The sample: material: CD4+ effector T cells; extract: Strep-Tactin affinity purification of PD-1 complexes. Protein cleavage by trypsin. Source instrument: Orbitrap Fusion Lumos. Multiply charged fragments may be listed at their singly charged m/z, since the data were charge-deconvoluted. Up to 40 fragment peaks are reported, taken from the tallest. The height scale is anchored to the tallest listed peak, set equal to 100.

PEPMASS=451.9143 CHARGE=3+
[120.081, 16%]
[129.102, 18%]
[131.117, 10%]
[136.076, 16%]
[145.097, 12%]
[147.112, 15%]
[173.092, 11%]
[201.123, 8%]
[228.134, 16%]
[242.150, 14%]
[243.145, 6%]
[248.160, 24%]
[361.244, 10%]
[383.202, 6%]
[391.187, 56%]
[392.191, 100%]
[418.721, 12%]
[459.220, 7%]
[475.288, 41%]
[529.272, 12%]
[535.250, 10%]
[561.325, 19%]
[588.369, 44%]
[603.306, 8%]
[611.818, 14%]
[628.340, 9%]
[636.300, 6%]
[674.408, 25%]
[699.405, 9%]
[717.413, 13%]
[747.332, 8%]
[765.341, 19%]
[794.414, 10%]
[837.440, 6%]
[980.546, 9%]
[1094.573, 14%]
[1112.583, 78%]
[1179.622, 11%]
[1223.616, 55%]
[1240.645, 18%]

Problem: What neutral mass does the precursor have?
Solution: 1352.721 Da. Working: subtract the proton mass 1.00728 from the m/z, then multiply by 3.

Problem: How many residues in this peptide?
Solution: Number of residues: 12.

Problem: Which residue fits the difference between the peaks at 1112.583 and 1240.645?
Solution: Between the peaks lies a gap of 128.062, matching glutamine (Q), for which the residue mass is 128.059.

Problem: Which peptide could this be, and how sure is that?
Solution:
- IQYLAHVASSHK - 0.99

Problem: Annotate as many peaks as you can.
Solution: 1112.58 -> y10 | 1223.62 -> y11-NH3 | 1240.65 -> y11 | 129.10 -> y1-H2O | 136.08 -> immonium Y | 147.11 -> y1 | 611.82 -> y11-H2O++ | 242.15 -> b2 | 1094.57 -> y10-H2O | 529.27 -> y5 | 418.72 -> y8++ | 628.34 -> y6 | 383.20 -> y7++

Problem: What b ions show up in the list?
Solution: b2.

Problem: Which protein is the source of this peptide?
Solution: Myosin-10 (Myh10, Q61879), residues 192 to 203; number of other genes with the same peptide: 1.

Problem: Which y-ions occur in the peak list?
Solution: y1, y5, y6, y7, y8, y10 and y11.

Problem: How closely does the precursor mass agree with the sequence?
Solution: The computed m/z is 451.9140; the error is therefore +0.7 ppm.